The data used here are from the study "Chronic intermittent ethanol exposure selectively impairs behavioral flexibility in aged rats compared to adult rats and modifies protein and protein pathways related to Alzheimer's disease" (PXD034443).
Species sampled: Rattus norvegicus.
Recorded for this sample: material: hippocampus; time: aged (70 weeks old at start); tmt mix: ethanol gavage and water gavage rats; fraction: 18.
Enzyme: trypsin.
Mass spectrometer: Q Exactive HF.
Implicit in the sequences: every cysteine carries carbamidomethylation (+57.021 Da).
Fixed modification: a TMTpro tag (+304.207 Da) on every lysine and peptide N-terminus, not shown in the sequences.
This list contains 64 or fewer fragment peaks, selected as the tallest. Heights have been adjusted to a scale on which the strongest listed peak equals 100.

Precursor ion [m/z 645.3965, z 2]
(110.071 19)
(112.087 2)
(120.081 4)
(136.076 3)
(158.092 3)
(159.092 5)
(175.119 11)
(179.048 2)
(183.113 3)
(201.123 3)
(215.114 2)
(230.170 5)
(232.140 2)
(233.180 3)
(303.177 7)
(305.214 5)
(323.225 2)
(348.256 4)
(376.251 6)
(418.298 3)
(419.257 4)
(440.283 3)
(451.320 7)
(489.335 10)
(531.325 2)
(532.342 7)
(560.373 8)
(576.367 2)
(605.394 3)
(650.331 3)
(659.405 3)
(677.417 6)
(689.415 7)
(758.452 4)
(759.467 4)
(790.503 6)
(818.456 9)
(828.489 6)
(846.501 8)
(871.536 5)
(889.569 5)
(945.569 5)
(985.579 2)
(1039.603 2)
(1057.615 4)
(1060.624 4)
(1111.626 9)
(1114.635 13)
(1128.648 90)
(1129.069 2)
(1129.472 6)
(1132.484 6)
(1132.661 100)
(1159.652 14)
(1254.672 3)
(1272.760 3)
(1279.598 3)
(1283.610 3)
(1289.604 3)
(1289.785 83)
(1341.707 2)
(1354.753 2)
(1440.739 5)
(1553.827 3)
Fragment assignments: y1 (175.119) | y2 (232.140) | y5 (531.325) | y7 (758.452) | y8 (871.536) | b1 (419.257) | b2 (532.342) | b4 (759.467) | b5 (846.501) | b6 (945.569) | y1-NH3 (158.092) | y2-NH3 (215.114) | b5-H2O (828.489) | parent (1289.785) | R-NH3 immonium (112.087) | cleaved tag (305.214)
Leading candidate: NLLNSVIGR (0.90)
Modified residues: only the fixed ones
Molecular formula: C50[13C]7H101N15[15N]2O16
Calculated monoisotopic mass: 1288.7788 Da
Precursor mass error: -0.3 ppm
Explained intensity: 26%
Bond coverage: 7 of 8
Protein match: ATP-dependent RNA helicase DHX30 (Dhx30, Q5BJS0)
Protein positions: 55-63
Observed mass: 1288.778 Da